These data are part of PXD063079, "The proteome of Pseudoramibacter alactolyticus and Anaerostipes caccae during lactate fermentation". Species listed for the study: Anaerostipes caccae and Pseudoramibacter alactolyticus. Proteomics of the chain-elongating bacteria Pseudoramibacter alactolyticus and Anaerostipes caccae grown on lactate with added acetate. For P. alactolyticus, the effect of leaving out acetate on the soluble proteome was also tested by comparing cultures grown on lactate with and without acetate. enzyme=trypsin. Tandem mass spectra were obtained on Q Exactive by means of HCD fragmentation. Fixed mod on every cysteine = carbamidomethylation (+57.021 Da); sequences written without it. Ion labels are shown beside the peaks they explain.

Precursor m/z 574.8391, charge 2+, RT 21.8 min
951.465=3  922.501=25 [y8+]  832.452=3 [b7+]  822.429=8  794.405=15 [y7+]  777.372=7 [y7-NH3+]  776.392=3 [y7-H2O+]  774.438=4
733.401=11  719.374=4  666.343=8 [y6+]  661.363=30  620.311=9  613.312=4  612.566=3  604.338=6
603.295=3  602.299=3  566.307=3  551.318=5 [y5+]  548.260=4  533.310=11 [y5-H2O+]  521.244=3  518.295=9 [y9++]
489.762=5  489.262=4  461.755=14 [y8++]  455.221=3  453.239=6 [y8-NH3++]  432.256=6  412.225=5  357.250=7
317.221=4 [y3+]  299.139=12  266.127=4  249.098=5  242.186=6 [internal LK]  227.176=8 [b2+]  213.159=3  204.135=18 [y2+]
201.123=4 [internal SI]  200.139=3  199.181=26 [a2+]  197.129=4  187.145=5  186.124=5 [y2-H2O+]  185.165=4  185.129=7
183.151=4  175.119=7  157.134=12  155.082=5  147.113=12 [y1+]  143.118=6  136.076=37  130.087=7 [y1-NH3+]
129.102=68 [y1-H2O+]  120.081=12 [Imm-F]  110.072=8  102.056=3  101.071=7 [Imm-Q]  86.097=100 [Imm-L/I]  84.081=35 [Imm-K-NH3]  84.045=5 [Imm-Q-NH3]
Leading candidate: ILKQDFSIGK
Conf.: almost certain
Competing matches: n/a
Precursor error: +3.1 ppm; Matched intensity: 62%; Bond coverage: 8 of 9; Order not fixed by the main ion series: F6-S7